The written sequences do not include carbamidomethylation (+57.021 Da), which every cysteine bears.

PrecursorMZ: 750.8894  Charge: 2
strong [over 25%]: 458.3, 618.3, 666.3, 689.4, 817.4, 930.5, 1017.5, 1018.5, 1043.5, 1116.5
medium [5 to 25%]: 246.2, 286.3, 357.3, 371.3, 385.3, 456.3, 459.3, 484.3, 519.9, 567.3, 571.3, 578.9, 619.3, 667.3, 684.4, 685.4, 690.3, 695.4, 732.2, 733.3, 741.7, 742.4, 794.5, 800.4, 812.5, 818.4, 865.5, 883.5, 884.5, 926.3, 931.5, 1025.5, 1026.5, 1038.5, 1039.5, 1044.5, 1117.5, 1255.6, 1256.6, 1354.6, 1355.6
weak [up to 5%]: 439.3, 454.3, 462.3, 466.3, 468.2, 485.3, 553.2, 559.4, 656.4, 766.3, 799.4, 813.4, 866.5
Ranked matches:
* LGDVVSIQACPDVK (confidence 0.99)
Chemical formula: C64H109N17O22S
Calculated mass: 1499.7654 Da
Precursor mass error: -0.8 ppm
Matched intensity: 83%
Observed mass: 1499.764 Da
Order not fixed by the main ion series: L1-D3, P11-D12
Peak labels: 246.2 -> y2, 286.3 -> b3, 357.3 -> a4, 385.3 -> b4, 456.3 -> a5, 458.3 -> y4, 459.3 -> y4 isotope, 466.3 -> b5-H2O, 484.3 -> b5, 485.3 -> b5 isotope, 553.2 -> b6-H2O, 571.3 -> b6, 618.3 -> y5, 619.3 -> y5 isotope, 656.4 -> a7, 666.3 -> b7-H2O or y12++, 684.4 -> b7, 685.4 -> b7 isotope, 689.4 -> y6, 690.3 -> y6 isotope, 741.7 -> parent-H2O++, 794.5 -> b8-H2O, 799.4 -> y7-H2O, 800.4 -> y7-NH3, 812.5 -> b8, 813.4 -> b8 isotope, 817.4 -> y7, 818.4 -> y7 isotope, 865.5 -> b9-H2O, 883.5 -> b9, 884.5 -> b9 isotope, 930.5 -> y8, 931.5 -> y8 isotope, 1017.5 -> y9, 1018.5 -> y9 isotope, 1025.5 -> b10-H2O, 1043.5 -> b10, 1044.5 -> b10 isotope, 1116.5 -> y10, 1117.5 -> y10 isotope, 1255.6 -> b12, 1256.6 -> b12 isotope, 1354.6 -> b13

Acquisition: Species: Magallana gigas. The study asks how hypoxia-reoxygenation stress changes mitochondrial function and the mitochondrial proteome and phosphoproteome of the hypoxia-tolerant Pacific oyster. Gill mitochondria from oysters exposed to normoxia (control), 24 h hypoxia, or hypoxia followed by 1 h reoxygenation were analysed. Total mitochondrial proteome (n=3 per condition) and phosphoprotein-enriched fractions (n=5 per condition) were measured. Experimental condition: material: gill mitochondria; extract: phosphoprotein-enriched mitochondrial proteins. enzyme=trypsin. Fragmentation | CID. The fragment scans are low resolution (about ±0.5 m/z).